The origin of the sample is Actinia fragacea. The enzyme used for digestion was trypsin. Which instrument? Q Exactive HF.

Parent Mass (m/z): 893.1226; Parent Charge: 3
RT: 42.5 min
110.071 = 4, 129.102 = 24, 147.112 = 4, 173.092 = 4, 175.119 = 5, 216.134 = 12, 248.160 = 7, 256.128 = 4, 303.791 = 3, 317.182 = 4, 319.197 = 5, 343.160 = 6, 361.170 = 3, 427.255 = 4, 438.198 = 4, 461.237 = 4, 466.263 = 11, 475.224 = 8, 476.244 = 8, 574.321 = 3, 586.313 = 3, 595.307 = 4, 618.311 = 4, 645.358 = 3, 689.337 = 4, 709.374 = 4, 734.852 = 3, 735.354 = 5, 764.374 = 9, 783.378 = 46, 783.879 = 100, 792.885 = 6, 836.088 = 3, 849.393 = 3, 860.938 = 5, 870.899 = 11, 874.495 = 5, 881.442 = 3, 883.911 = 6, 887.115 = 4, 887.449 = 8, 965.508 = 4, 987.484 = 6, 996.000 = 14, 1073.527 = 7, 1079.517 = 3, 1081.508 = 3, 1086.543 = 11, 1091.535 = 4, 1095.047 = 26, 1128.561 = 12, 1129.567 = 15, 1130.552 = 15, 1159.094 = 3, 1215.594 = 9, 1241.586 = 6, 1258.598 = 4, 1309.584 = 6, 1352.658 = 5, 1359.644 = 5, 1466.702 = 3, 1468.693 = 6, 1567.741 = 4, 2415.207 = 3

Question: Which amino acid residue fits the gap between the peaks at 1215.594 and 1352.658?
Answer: Taking the difference yields 137.064, in agreement with histidine (H), residue mass 137.059.

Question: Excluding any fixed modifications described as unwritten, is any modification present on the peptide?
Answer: No, none to report.

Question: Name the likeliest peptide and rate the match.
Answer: {"ATTSKPTPVNLTNHSYFNLGGQTTK": 0.99}

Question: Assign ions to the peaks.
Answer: 147.112 (y1) | 248.160 (y2) | 965.508 (y9) | 1128.561 (y10) | 1215.594 (y11) | 1352.658 (y12) | 1466.702 (y13) | 1567.741 (y14) | 996.000 (y18^2+) | 1095.047 (y20^2+) | 1159.094 (y21^2+) | 173.092 (b2) | 361.170 (b4) | 586.313 (b6) | 987.484 (b18^2+) | 129.102 (y1-H2O) | 1086.543 (y20-NH3^2+) | 256.128 (b3-H2O) | 343.160 (b4-H2O) | 887.115 (p-H2O^3+) | 887.449 (p-NH3^3+) | 317.182 (int TSK) | 110.071 (H immonium) | 1129.567 (y10 M+1)